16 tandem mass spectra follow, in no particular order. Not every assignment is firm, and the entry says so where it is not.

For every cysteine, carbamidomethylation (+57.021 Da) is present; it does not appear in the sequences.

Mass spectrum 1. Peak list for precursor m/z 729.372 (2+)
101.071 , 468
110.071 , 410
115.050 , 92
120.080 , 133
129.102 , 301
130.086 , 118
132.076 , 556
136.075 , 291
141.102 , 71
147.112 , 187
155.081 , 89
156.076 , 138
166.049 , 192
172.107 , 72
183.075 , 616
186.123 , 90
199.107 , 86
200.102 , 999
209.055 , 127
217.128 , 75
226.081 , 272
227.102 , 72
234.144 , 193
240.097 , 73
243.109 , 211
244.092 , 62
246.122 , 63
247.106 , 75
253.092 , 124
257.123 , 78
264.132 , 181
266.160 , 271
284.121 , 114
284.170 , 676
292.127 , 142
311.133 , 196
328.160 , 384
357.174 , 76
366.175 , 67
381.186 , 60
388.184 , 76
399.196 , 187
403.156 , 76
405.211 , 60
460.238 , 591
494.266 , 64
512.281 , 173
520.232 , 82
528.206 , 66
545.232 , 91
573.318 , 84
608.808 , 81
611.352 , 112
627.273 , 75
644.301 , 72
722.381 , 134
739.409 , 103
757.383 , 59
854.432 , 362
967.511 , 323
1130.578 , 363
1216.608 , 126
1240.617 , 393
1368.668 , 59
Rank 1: no confident match

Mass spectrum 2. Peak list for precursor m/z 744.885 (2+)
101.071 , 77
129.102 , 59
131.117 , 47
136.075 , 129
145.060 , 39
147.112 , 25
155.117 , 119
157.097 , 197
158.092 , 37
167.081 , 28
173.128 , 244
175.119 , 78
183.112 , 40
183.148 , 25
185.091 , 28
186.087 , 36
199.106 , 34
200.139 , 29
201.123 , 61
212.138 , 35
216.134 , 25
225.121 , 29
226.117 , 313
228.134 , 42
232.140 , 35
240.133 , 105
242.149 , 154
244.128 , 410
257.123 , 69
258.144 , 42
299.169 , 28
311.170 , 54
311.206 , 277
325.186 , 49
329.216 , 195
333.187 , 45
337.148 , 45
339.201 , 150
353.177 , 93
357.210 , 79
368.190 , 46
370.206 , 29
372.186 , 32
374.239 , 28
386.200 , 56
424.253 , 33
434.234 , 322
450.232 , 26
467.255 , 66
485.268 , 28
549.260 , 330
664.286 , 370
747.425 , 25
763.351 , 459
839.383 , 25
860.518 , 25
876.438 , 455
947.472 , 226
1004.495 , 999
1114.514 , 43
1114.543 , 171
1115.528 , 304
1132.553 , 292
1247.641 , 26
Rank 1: VGSIQGALVDDTTGR (near certain)
Molecular formula: C61H105N19O24; Theoretical neutral mass: 1487.7580 Da; Stretches of unproven order: V1-G2
Fragment ions: 101.071: immonium Q; 129.102: a2; 145.060: internal GS; 157.097: b2; 158.092: y1-17; 173.128: internal SI-28; 175.119: y1; 183.112: internal SI-18; 186.087: internal QG; 201.123: internal SI; 216.134: a3; 226.117: b3-18; 232.140: y2; 240.133: internal GSI-18; 242.149: internal IQ; 244.128: b3; 257.123: internal QGA; 258.144: internal GSI; 299.169: internal IQG; 329.216: a4; 333.187: y3; 339.201: b4-18; 357.210: b4; 370.206: internal IQGA; 386.200: internal GSIQ; 434.234: y4; 467.255: b5-18; 485.268: b5; 549.260: y5; 664.286: y6; 763.351: y7; 876.438: y8; 947.472: y9; 1004.495: y10; 1114.543: y11-18; 1115.528: y11-17; 1132.553: y11

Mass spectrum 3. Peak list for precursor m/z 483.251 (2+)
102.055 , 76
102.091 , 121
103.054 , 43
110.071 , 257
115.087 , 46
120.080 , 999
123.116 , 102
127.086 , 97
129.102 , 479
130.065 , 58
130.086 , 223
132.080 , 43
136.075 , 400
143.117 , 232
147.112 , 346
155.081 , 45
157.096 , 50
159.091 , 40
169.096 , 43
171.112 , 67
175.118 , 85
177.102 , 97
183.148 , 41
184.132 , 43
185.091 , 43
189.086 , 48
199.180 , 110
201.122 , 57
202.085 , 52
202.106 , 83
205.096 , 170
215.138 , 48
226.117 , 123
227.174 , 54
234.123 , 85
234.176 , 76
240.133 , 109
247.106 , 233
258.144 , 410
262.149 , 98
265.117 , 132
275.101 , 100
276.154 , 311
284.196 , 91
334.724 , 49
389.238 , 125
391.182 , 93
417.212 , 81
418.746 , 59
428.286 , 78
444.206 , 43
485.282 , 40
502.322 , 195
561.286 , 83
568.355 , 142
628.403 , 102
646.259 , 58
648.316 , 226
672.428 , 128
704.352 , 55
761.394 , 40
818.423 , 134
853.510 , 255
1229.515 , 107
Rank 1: FGLSGIDEK (near certain)
Molecular formula: C43H68N10O15; Theoretical neutral mass: 964.4866 Da; Stretches of unproven order: G5-I6
Fragment ions: 102.055: immonium E; 120.080: immonium F; 129.102: y1-18; 130.086: y1-17; 147.112: y1; 177.102: a2; 205.096: b2; 258.144: y2-18; 276.154: y2; 391.182: y3; 561.286: y5; 648.316: y6; 761.394: y7; 818.423: y8

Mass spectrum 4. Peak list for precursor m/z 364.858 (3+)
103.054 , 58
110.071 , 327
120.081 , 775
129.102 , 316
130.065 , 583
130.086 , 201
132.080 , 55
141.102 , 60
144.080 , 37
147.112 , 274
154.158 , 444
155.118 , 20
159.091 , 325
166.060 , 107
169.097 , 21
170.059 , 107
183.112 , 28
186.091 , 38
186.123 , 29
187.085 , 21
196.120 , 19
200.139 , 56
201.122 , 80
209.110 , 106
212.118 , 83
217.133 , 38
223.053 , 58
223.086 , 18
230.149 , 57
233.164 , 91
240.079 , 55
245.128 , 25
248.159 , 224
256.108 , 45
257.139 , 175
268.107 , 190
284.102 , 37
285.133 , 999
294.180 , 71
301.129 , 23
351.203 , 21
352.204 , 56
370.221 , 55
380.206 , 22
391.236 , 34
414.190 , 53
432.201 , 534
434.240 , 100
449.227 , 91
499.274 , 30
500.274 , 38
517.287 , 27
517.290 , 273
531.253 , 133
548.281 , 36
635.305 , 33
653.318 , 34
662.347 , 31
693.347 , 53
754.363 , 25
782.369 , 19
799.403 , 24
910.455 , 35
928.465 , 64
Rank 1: FHFINWTK (very likely)
Molecular formula: C55H73N13O11; Theoretical neutral mass: 1091.5553 Da; Stretches of unproven order: F1-H2
Fragment ions: 110.071: immonium H; 120.081: immonium F; 129.102: y1-18; 130.086: y1-17; 147.112: y1; 159.091: immonium W; 209.110: y3-17(2+); 230.149: y2-18; 248.159: y2; 257.139: a2; 285.133: b2; 301.129: internal NW; 414.190: b3-18; 432.201: b3; 434.240: y3; 531.253: y4-17; 548.281: y4

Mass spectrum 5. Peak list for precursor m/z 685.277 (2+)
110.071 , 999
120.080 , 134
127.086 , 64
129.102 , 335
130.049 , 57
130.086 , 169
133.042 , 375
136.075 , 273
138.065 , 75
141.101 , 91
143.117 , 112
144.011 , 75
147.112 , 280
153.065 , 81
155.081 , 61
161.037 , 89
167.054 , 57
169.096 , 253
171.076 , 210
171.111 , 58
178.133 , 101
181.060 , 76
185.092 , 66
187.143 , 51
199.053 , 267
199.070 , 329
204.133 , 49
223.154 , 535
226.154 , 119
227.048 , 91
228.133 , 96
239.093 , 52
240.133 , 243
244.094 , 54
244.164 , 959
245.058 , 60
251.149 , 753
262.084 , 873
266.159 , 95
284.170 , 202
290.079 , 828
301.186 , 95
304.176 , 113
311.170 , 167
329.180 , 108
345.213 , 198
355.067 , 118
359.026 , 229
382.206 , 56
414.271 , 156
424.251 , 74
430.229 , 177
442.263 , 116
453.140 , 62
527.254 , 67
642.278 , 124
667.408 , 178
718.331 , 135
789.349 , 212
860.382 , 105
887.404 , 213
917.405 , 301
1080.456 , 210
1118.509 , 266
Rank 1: unidentified

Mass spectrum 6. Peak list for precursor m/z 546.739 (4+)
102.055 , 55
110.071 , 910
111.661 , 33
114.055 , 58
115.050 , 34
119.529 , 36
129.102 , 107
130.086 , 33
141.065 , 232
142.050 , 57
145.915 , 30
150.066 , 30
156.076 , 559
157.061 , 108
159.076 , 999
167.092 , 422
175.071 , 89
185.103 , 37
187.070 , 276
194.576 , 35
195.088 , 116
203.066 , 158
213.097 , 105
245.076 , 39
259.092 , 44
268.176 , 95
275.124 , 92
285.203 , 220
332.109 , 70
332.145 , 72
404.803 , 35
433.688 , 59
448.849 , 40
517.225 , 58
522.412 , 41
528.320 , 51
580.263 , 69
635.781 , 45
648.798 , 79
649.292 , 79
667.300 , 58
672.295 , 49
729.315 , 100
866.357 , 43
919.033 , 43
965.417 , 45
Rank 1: unidentified

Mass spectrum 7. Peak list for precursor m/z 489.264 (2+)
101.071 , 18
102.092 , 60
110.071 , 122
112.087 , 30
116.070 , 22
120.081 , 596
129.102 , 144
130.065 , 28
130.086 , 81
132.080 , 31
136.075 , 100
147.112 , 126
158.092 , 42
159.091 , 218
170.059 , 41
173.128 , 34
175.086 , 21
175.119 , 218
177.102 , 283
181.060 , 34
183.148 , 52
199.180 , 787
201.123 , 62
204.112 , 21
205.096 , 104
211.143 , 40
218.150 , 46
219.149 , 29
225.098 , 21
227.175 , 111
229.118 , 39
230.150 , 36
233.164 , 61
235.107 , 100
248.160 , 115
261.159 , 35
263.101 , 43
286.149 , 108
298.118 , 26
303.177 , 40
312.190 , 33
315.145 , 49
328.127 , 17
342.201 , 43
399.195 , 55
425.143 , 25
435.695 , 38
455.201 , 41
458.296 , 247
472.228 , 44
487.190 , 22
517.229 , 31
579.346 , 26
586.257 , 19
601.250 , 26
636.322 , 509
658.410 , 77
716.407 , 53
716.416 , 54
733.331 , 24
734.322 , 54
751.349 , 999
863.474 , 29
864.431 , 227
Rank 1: IIDFWQR (likely)
Fragment ions: 101.071: immonium Q; 112.087: immonium R-17; 120.081: immonium F; 158.092: y1-17; 159.091: immonium W; 175.119: y1; 199.180: a2; 201.123: internal ID-28; 227.175: b2; 229.118: internal ID; 235.107: internal DF-28; 263.101: internal DF; 286.149: y2-17; 303.177: y2; 315.145: internal WQ; 342.201: b3; 472.228: y3-17; 636.322: y4; 733.331: y5-18; 734.322: y5-17; 751.349: y5; 864.431: y6

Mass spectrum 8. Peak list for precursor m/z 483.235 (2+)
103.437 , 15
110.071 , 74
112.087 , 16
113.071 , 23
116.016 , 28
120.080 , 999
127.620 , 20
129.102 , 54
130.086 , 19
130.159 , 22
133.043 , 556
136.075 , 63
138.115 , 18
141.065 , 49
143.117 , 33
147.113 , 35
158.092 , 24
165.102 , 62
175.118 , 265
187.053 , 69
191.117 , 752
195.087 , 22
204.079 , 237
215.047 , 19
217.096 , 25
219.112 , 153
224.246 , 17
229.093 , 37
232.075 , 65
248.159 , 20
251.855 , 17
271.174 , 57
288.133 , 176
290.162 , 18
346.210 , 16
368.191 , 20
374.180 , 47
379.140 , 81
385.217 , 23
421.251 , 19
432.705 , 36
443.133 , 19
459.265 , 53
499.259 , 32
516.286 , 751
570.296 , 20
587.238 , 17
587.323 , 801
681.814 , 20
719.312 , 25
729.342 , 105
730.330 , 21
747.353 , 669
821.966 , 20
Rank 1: AFCAGGNIR (very likely)
Molecular formula: C40H64N14O12S; Theoretical neutral mass: 964.4549 Da; Stretches of unproven order: A1-F2, G6-I8
Fragment ions: 112.087: immonium R-17; 120.080: immonium F; 133.043: immonium C(cam); 158.092: y1-17; 175.118: y1; 191.117: a2; 204.079: internal CA-28; 219.112: b2; 229.093: internal GGN; 232.075: internal CA; 271.174: y2-17; 374.180: y7(2+); 379.140: b3; 385.217: y3-17; 459.265: y4; 499.259: y5-17; 516.286: y5; 570.296: y6-17; 587.323: y6; 730.330: y7-17; 747.353: y7

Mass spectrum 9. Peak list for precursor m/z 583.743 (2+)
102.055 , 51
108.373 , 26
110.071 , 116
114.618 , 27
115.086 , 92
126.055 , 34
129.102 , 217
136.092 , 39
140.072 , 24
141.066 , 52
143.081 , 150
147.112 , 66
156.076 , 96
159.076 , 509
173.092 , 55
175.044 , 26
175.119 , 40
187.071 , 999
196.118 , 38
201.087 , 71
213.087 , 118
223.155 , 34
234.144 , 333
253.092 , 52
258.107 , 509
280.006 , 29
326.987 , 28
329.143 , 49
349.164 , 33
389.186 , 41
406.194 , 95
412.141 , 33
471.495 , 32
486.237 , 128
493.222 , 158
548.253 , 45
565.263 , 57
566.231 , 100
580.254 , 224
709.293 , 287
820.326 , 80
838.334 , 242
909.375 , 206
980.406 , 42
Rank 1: unidentified

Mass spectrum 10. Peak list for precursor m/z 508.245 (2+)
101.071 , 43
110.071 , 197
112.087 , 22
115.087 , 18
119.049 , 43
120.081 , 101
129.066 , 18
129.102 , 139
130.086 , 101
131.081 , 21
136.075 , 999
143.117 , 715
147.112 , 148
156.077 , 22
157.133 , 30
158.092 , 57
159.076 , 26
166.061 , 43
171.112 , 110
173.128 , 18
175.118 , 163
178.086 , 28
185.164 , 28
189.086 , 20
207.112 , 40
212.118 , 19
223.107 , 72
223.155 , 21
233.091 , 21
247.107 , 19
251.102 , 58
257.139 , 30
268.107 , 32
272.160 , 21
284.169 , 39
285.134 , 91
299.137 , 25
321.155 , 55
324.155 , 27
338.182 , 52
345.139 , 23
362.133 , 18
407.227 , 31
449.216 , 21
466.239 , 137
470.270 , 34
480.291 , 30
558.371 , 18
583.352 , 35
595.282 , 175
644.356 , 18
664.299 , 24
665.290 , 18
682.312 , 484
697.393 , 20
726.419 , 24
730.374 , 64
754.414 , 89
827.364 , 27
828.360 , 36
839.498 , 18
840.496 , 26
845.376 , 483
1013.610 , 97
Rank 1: GIYSEQYR (near certain)
Molecular formula: C45H66N12O15; Theoretical neutral mass: 1014.4771 Da; Stretches of unproven order: G1-I2
Fragment ions: 101.071: immonium Q; 112.087: immonium R-17; 136.075: immonium Y; 143.117: a2; 158.092: y1-17; 171.112: b2; 175.118: y1; 223.107: internal YS-28; 233.091: internal YS-18; 251.102: internal YS; 321.155: y2-17; 338.182: y2; 345.139: internal SEQ; 449.216: y3-17; 466.239: y3; 595.282: y4; 664.299: y5-18; 665.290: y5-17; 682.312: y5; 827.364: y6-18; 845.376: y6

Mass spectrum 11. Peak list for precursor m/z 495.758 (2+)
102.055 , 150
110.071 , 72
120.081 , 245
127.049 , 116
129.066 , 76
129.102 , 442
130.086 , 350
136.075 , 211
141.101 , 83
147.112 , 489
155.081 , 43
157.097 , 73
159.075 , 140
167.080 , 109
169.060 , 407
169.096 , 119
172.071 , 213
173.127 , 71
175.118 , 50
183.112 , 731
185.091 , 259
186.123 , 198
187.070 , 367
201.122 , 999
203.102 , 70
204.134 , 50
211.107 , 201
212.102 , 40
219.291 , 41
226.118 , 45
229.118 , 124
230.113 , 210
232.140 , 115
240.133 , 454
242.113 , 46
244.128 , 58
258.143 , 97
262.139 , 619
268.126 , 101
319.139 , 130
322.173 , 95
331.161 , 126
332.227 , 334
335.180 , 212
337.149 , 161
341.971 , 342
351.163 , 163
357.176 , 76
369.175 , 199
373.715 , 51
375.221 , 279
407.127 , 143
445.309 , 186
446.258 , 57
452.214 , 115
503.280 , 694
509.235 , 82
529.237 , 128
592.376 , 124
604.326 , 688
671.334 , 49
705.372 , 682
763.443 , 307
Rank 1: EGVTTGALDK (near certain)
Molecular formula: C41H71N11O17; Theoretical neutral mass: 989.5029 Da; Stretches of unproven order: E1-G2
Fragment ions: 102.055: a1; 129.102: y1-18; 130.086: y1-17; 147.112: y1; 159.075: a2; 169.060: b2-18; 187.070: b2; 212.102: internal TGA-18; 230.113: internal TGA; 244.128: y2-18; 258.143: a3; 262.139: y2; 268.126: b3-18; 331.161: internal TTGA; 357.176: internal GALD; 369.175: b4-18; 375.221: y3; 446.258: y4; 503.280: y5; 604.326: y6; 705.372: y7

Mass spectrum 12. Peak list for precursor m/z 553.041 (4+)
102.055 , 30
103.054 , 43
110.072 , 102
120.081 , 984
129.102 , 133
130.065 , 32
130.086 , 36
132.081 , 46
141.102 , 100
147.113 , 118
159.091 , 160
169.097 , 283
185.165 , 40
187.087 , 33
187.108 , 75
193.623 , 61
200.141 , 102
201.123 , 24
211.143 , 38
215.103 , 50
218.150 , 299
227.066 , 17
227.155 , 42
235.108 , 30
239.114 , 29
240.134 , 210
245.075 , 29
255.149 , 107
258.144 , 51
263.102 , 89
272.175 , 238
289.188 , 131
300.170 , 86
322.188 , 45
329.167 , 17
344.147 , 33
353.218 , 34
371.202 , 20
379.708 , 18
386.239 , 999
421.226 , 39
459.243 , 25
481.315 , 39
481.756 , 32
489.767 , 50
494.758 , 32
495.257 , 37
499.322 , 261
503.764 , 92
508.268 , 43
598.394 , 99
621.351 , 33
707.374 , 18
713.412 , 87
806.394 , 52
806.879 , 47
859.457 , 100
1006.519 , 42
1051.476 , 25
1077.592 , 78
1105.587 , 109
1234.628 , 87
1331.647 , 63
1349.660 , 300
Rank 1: unassigned

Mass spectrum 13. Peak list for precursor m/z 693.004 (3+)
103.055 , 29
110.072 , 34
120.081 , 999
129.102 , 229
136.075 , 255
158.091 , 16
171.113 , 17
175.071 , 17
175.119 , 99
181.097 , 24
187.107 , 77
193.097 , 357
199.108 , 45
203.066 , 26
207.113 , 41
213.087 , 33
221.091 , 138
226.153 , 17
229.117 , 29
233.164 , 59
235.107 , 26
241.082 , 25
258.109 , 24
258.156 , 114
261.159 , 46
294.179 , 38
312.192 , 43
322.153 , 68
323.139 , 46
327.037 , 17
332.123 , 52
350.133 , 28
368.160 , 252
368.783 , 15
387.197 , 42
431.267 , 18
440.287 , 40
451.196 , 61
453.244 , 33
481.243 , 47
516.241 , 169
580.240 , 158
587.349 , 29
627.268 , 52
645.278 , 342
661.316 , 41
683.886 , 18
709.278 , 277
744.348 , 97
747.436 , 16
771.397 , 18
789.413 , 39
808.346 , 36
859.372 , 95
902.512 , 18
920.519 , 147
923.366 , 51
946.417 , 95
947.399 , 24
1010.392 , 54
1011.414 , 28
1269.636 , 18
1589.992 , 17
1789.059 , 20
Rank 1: unassigned

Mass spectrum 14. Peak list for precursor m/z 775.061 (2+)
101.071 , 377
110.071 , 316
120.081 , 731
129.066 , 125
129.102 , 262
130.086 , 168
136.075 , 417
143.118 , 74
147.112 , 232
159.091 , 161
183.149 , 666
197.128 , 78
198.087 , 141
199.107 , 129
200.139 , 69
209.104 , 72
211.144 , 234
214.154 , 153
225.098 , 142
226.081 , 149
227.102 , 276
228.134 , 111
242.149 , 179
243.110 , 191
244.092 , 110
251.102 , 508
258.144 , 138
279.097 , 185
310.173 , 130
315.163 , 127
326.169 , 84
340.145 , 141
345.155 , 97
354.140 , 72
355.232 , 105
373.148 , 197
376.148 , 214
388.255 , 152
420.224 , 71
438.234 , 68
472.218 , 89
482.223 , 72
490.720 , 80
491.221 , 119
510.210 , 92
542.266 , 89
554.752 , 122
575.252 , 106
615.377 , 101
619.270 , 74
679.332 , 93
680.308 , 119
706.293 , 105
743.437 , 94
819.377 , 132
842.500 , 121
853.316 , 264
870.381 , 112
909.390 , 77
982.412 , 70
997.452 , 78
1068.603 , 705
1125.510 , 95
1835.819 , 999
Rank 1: no reliable match

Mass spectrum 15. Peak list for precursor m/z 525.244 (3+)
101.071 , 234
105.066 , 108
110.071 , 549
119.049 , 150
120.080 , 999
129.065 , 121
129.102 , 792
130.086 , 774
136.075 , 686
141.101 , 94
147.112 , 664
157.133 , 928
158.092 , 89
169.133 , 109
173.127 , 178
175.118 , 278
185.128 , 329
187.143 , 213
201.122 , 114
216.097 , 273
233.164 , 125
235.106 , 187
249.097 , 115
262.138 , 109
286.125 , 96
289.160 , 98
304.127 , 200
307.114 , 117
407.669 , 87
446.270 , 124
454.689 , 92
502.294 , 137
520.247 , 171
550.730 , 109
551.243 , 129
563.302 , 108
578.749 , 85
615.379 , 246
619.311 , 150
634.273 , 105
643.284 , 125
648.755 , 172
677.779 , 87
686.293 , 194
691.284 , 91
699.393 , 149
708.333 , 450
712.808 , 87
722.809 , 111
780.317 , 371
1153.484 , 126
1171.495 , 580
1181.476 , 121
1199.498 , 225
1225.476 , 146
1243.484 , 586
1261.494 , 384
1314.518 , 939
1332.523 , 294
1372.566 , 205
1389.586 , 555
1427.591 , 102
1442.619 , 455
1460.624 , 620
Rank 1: unidentified

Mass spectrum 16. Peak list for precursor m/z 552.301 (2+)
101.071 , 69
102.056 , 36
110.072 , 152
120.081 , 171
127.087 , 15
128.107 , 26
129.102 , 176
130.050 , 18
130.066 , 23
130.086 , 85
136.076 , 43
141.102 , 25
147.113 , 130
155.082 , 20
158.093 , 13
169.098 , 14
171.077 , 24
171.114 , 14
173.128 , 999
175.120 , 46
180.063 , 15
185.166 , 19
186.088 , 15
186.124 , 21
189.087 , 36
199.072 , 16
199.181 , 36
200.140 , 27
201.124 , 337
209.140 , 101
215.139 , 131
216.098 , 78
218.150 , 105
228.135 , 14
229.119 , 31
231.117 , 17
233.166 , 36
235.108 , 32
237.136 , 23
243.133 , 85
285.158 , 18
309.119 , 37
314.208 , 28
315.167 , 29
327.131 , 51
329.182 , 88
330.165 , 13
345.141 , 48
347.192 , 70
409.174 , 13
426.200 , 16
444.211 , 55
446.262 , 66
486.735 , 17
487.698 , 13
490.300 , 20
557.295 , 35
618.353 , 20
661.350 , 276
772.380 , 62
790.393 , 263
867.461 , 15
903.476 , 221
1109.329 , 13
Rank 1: SLIESQVEAK (near certain)
Molecular formula: C47H82N12O18; Theoretical neutral mass: 1102.5870 Da; Stretches of unproven order: S1-L2, S5-Q6
Fragment ions: 101.071: immonium Q; 102.056: immonium E; 129.102: y1-18; 130.086: y1-17; 147.113: y1; 173.128: a2; 200.140: y2-18; 201.124: b2; 215.139: internal IE-28; 216.098: internal SQ; 218.150: y2; 228.135: internal QV; 229.119: internal VE; 243.133: internal IE; 314.208: b3; 315.167: internal SQV; 327.131: internal ESQ-18; 329.182: y3-18; 330.165: y3-17; 345.141: internal ESQ; 347.192: y3; 444.211: internal ESQV; 446.262: y4; 557.295: y5-17; 661.350: y6; 772.380: y7-18; 790.393: y7; 903.476: y8

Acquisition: Enzyme: trypsin. Instrument | Q Exactive. Peaks come from MaxQuant's processed lists, in which most multiply charged fragments are given as 1+.